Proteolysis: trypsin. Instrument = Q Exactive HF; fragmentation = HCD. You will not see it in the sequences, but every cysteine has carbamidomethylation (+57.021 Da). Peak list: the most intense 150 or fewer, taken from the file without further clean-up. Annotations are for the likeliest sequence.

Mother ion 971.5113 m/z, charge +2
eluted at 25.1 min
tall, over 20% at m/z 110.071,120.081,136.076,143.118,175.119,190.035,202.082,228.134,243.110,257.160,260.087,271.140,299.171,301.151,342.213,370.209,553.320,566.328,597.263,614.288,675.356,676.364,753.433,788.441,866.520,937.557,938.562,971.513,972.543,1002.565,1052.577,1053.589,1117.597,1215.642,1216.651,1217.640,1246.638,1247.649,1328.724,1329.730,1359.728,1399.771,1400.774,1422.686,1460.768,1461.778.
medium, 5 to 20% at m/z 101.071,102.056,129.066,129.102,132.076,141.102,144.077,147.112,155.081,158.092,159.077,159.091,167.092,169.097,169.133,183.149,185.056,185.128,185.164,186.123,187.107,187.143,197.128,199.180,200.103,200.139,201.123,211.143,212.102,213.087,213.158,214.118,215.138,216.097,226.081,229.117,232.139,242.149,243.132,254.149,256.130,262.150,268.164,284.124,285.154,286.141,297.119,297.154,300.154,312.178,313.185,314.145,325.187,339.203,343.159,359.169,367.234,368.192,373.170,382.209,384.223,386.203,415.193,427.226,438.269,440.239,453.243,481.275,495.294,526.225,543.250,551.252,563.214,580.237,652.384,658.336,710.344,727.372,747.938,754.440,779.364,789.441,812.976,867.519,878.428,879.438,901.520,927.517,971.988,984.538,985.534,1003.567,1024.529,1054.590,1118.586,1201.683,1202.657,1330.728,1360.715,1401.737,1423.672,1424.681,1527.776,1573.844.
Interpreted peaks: 175.119 y1 +R | 312.178 y2 +H | 440.239 y3 +Q | 553.320 y4 +L | 652.384 y5 +V | 753.433 y6 +T | 866.520 y7 +L | 937.557 y8 +A | 1052.577 y9 +D | 1215.642 y10 +Y | 1328.724 y11 +L | 1399.771 y12 +A | 202.082 b2 +SN | 301.151 b3 +V | 415.193 b4 +N | 543.250 b5 +Q | 614.288 b6 +A | 727.372 b7 +L | 158.092 y1-17 | 185.056 b2-17 | 284.124 b3-17 | 526.225 b5-17 | 597.263 b6-17 | 710.344 b7-17 | 971.513 p^2 | 300.154 internal-DAL | 313.185 internal-QAL | 314.145 internal-NQA | 427.226 internal-NQAL | 101.071 immonium Q | 110.071 immonium H | 136.076 immonium Y | 754.440 y6 isotope | 867.519 y7 isotope | 938.562 y8 isotope | 1053.589 y9 isotope | 1054.590 y9 2nd isotope | 1216.651 y10 isotope | 1329.730 y11 isotope | 1330.728 y11 2nd isotope | 1400.774 y12 isotope
Leading candidate: SNVNQALYDALTVLQHR (0.99)
Modifications: none | Formula: C84H136N26O27 | Error: +0.6 ppm | Backbone bonds with an ion: 15 of 16 | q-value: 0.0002 | Observed mass: 1941.008 Da | Order not fixed by the main ion series: S1-N2